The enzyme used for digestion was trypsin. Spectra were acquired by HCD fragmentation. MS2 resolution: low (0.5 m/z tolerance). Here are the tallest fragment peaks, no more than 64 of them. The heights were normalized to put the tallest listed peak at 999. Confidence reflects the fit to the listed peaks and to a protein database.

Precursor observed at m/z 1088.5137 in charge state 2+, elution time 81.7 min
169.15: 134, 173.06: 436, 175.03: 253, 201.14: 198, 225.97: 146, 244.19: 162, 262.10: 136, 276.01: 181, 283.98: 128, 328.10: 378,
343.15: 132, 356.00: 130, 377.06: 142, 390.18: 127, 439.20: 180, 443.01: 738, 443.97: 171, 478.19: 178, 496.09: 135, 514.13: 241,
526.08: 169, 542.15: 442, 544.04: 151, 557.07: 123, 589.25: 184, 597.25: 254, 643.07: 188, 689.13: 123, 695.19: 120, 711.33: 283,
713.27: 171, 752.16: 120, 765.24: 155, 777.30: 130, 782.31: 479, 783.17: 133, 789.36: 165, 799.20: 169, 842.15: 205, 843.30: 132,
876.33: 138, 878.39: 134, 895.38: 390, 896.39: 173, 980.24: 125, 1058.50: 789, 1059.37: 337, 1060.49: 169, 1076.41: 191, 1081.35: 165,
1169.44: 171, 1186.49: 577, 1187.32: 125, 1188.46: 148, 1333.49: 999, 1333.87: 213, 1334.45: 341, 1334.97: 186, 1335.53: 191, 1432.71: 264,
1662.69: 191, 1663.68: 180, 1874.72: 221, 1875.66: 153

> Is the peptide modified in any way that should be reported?
No.

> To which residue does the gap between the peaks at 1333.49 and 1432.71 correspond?
The residue matching the gap of 99.22 is valine (V), residue mass 99.07.

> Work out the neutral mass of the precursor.
With 1.00728 as the proton mass, (m/z − 1.00728) × 2 = 2175.013 Da.

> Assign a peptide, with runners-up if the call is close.
SLTPDDDVFQYLANTYASR
P(correct): 99%
Other candidates: none found

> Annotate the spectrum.
a2 (173.06), y1 (175.03), b2 (201.14), y2 (262.10), y4-H2O (478.19), y4 or b5-H2O (496.09), b5 (514.13), y5 (597.25), y6 (711.33), y7-NH3 (765.24), y7 (782.31), y7 isotope (783.17), b8 (843.30), y8-NH3 (878.39), y8 (895.38), y8 isotope (896.39), y9 (1058.50), y9 isotope (1059.37), y10-NH3 (1169.44), y10 (1186.49), y10 isotope (1187.32), y11 (1333.49), y12 (1432.71), y14 or b15-H2O (1662.69), y16 (1874.72), y16 isotope (1875.66)

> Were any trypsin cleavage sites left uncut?
Missed cleavages: none.

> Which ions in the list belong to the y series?
y1, y2, y5, y6, y7, y8, y9, y10, y11, y12 and y16.